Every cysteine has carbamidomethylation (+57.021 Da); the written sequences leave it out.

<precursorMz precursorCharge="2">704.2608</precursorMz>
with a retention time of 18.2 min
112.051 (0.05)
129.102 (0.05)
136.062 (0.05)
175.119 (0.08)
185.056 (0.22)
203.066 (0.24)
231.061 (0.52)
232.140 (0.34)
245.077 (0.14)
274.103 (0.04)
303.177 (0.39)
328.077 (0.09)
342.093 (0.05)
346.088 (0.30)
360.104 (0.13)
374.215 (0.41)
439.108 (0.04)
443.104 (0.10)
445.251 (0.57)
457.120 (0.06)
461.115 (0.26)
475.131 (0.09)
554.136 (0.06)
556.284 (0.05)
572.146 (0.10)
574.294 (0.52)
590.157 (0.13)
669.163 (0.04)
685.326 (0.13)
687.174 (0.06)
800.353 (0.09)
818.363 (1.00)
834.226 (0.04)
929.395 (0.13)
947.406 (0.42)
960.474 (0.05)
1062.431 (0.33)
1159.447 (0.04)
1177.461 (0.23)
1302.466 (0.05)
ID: DDDDEDEEAAAGR, 0.99
PTMs: none; Molecular formula: C52H78N16O30; Monoisotopic mass: 1406.5070 Da; Precursor mass error: +0.1 ppm; Intensity explained: 91%; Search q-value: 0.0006; Species: Mus musculus; Termini: one end was not made by the enzyme; Stretches of unproven order: D6-E7
Identified fragments:
175.119 y1+
203.066 a2+
231.061 b2+
232.140 y2+
245.077 internal DE
303.177 y3+
328.077 b3-H2O+
342.093 internal DDE-H2O
346.088 b3+
360.104 internal DDE
374.215 y4+
443.104 b4-H2O+
445.251 y5+
461.115 b4+
475.131 internal DDDE
556.284 y6-H2O+
572.146 b5-H2O+
574.294 y6+
590.157 b5+
685.326 y7-H2O+
687.174 b6-H2O+
800.353 y8-H2O+
818.363 y8+
834.226 b7+
929.395 y9-H2O+
947.406 y9+
1062.431 y10+
1159.447 y11-H2O+
1177.461 y11+

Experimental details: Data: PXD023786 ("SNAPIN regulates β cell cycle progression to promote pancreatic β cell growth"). The sample derives from Mus musculus. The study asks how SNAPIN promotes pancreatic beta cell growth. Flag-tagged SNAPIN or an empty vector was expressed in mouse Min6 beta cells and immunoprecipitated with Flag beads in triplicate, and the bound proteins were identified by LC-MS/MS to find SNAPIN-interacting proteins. Conditions of this sample: strain: Min6; material: pancreatic beta cell line cells; treatment: anti-Flag pull-down; extract: Flag immunoprecipitation eluate. Cleaved with trypsin. Spectra from Orbitrap Fusion Lumos, fragmentation method HCD.